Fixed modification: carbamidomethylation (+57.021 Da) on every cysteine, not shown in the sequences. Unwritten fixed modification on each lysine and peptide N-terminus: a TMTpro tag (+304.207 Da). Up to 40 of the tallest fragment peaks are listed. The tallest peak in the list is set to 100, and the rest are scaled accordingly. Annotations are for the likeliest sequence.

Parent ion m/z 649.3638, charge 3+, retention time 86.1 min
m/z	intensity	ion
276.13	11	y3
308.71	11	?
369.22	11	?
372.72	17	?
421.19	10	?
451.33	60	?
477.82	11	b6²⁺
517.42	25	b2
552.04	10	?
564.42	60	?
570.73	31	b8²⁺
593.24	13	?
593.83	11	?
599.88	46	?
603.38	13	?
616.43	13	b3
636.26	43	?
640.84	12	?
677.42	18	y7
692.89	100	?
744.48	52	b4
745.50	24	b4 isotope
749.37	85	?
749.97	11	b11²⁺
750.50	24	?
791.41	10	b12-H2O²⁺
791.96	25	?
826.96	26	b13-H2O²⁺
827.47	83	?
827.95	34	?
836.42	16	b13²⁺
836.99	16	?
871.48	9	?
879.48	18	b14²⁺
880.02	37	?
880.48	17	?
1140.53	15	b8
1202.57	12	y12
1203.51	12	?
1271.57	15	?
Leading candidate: IVVQPLDAEQTTASGL
Probability: 90%
PTMs: only the fixed ones | Molecular formula: C79[13C]7H145N19[15N]2O29 | Monoisotopic mass: 1945.0693 Da | Error: +0.2 ppm | Explained intensity: 28% | Cleavages seen: 9 of 15 | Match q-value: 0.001 | Protein's organism: Streptomyces formicae | Cleavage: one end was not made by the enzyme

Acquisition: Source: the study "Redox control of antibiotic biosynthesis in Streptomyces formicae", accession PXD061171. The sample was obtained from Streptomyces formicae. Sample conditions: material: whole-cell biomass; medium: SFM agar; time: 5 days growth. Cleaved with trypsin. The measurements used Orbitrap Eclipse as the mass spectrometer and CID for fragmentation. Fragment tolerance: 0.5 m/z.